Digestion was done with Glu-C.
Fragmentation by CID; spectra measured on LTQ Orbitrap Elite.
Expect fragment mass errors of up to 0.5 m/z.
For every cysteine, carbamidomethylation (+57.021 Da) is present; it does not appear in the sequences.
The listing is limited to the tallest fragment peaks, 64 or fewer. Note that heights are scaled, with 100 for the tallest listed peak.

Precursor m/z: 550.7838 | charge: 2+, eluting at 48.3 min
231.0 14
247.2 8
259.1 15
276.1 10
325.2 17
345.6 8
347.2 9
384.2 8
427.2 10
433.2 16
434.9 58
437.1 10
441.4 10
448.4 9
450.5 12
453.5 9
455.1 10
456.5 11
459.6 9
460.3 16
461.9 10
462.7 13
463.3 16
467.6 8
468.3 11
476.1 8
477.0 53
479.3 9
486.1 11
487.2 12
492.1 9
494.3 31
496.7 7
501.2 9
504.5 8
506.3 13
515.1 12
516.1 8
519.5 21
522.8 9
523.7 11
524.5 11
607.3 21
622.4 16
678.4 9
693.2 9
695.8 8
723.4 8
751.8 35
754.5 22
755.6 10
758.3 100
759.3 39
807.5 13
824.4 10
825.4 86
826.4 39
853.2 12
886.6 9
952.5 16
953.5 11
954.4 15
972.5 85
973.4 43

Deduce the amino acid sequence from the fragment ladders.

The precursor m/z of 550.7838 at charge 2+ translates to a neutral mass of 1099.553 Da.

Reading from the C-terminal end, the y series starts at water plus a proton (19.018):
y? 479.3: +460.3 = a stretch of undetermined residues
y? 607.3: +128.0 = K/Q
y? 754.5: +147.2 = F
y? 825.4: +70.9 = A
y? 972.5: +147.1 = F
Remainder from the last y ion to MH+: 128.1 = K/Q

Beginning at a proton (1.007), read the b ions from the N-terminus:
b2 276.1: +275.1 = maybe C(+57.02) + D, or F + K/Q, or K/Q + M(+15.99); order not shown
b3 347.2: +71.1 = A
b4 494.3: +147.1 = F
b5 622.4: +128.1 = K/Q
b6 723.4: +101.0 = T
b7 824.4: +101.0 = T
What is left from the last b ion to MH+ less water: 258.1 = a gap consistent with E + E

These steps get as far as (K/Q)FAF(K/Q)TT(258.1 Da), leaving the gaps open.

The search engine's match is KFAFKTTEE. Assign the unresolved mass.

EE accounts for the 258.1 gap (calc. 258.085).
Whole peptide: calculated 1099.555 Da, measured 1099.553.

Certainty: 99%
Ion assignments: 479.3: y4; 607.3: y5; 754.5: y6; 825.4: y7; 972.5: y8; 276.1: b2; 347.2: b3; 494.3: b4; 622.4: b5; 723.4: b6; 824.4: b7; 954.4: y8-H2O; 807.5: b7-NH3; 259.1: y2-H2O or b2-NH3; 755.6: y6 M+1; 826.4: y7 M+1; 973.4: y8 M+1